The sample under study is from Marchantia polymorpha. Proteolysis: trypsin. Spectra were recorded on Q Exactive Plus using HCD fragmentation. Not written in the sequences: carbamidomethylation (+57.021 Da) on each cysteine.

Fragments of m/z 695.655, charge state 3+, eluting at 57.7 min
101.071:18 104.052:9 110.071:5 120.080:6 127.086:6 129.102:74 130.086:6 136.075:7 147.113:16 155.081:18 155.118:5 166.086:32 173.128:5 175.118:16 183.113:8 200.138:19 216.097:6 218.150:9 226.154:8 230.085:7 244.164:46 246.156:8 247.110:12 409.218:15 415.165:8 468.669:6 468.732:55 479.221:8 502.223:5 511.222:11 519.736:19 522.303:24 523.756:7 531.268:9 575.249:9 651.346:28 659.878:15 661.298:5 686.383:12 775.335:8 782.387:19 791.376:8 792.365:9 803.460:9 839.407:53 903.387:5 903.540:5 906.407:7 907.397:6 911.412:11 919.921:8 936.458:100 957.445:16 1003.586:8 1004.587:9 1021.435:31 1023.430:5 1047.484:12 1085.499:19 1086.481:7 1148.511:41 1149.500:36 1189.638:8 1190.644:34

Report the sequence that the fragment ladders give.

The precursor sits at m/z 695.655 with charge 3+, so the neutral mass is 2083.943 Da.

Reading the y ions from the C-terminus, with water plus a proton (19.018) as the start:
y1 175.118: +156.100 = R
y2 246.156: +71.038 = A
y3 409.218: +163.062 = Y
y4 522.303: +113.085 = L/I
y5 651.346: +129.043 = E
y6 782.387: +131.041 = M
y7 839.407: +57.020 = G
y8 936.458: +97.051 = P
From the end of the y ladder to the whole peptide (MH+): 1148.49 = residues not identified by this step

Start at 1.007 (a proton) and follow the b series from the N-terminus:
b2 247.110: +246.103 = possibly M(+15.99) + V (order not shown)
b4 531.268: +284.158 = possibly Q + R (order not shown)
b6 791.376: +260.108 = possibly L/I + M(+15.99), or P + Y (order not shown)
b7 906.407: +115.031 = D
b8 1021.435: +115.028 = D
b9 1149.500: +128.065 = Q

So far the sequence reads {246.103}{284.158}{260.108}DDQPGMELYAR, with masses in place of the unread parts. Each L may be isoleucine.

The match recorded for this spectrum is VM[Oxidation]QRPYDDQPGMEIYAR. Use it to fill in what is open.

246.103 Da is VM[Oxidation], whose residues add up to 246.104.
284.158 Da is QR, whose residues add up to 284.160.
260.108 Da is PY, whose residues add up to 260.116.
Peptide mass: 2083.946 Da (calculated).

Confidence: high
Peak identities: 101.071 [imm Q] | 104.052 [imm M] | 127.086 [internal-PG-CO] | 136.075 [imm Y] | 155.081 [internal-PG] | 175.118 [y1] | 183.113 [b2-CH4SO] | 246.156 [y2] | 247.110 [b2] | 409.218 [y3] | 415.165 [internal-PGME] | 468.732 [y8 2+] | 502.223 [b8-H2O 2+] | 511.222 [b8 2+] | 522.303 [y4] | 523.756 [y9-H2O 2+] | 531.268 [b4] | 575.249 [b9 2+] | 651.346 [y5] | 782.387 [y6] | 791.376 [b6] | 839.407 [y7] | 906.407 [b7] | 919.921 [y15 2+] | 936.458 [y8] | 957.445 [b8-CH4SO] | 1021.435 [b8] | 1047.484 [y9-NH3] | 1085.499 [b9-CH4SO] | 1149.500 [b9]